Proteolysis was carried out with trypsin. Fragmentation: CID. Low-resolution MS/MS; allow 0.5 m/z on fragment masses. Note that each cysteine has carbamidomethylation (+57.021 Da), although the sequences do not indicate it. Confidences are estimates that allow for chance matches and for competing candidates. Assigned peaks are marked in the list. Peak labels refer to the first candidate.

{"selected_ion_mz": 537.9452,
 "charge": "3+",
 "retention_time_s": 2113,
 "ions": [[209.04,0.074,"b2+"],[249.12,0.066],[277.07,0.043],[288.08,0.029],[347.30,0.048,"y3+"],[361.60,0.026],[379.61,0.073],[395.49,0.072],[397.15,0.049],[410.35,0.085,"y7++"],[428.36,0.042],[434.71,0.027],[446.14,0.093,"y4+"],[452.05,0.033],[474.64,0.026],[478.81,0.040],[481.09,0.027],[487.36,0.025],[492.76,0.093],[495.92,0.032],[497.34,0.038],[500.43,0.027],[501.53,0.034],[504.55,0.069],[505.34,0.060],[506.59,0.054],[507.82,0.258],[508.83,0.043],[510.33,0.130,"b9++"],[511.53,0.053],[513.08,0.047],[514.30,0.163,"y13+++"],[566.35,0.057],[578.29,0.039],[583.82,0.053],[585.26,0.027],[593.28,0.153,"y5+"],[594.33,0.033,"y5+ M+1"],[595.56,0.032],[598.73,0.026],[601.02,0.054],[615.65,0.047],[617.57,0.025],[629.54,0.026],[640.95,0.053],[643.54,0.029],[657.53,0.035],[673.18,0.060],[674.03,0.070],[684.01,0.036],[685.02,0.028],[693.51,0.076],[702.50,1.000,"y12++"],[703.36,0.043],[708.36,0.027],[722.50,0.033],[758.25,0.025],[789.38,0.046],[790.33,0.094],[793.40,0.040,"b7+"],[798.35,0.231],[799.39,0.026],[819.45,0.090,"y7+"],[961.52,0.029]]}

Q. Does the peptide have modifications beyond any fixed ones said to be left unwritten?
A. None to report.

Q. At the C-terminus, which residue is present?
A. R, arginine.

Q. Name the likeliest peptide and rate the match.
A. AHGLREEPEFVTAR
Estimated confidence: very strong

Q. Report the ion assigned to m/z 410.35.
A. m/z: 410.35 | Ion: y7++ | Description: the last 7 residues (PEFVTAR), charge 2+

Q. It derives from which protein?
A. Protein turtle homolog B (Igsf9b, E9PZ19, Mus musculus), residues 23 to 36 (not unique: other genes encoding it, 2).